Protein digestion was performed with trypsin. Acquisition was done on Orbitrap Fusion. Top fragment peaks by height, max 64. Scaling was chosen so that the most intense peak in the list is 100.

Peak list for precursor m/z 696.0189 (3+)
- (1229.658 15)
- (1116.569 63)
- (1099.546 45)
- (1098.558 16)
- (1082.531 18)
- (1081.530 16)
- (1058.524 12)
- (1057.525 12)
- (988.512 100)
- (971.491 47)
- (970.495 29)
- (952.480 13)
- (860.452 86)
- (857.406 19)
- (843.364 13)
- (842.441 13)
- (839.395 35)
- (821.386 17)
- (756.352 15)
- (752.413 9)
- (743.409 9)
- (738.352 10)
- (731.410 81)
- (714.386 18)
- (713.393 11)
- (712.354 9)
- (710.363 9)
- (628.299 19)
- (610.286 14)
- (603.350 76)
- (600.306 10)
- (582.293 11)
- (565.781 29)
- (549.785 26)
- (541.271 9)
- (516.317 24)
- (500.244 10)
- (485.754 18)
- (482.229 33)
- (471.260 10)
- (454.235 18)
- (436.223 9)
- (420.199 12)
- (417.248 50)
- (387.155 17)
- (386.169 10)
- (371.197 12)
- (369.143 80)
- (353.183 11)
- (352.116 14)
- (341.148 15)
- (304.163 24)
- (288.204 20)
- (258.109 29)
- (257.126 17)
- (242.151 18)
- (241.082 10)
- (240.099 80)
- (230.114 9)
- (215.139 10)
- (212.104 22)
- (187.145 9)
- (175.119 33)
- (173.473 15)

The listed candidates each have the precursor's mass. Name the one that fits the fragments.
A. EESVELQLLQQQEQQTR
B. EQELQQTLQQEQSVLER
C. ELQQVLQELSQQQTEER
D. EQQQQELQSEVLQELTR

B, EQELQQTLQQEQSVLER.

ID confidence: 99%
Ions assigned: 175.119 (y1); 187.145 (internal-TL-CO); 215.139 (internal-TL); 230.114 (a2); 240.099 (b2-H2O); 241.082 (b2-NH3); 242.151 (internal-LQ); 257.126 (internal-QQ); 258.109 (b2); 304.163 (y2); 353.183 (internal-QEL-H2O); 369.143 (b3-H2O); 371.197 (internal-QEL); 386.169 (internal-QQE); 387.155 (b3); 417.248 (y3); 471.260 (internal-LQQT); 482.229 (b4-H2O); 485.754 (y8-H2O++); 500.244 (b4); 516.317 (y4); 549.785 (y9-H2O++); 600.306 (a5); 603.350 (y5); 610.286 (b5-H2O); 628.299 (b5); 713.393 (y6-H2O); 714.386 (y6-NH3); 731.410 (y6); 738.352 (b6-H2O); 756.352 (b6); 839.395 (b7-H2O); 842.441 (y7-H2O); 857.406 (b7); 860.452 (y7); 952.480 (b8-H2O); 970.495 (b8); 971.491 (y8-NH3); 988.512 (y8); 1081.530 (b9-NH3); 1082.531 (b9-NH3 13C); 1098.558 (b9); 1099.546 (y9-NH3); 1116.569 (y9); 1229.658 (y10)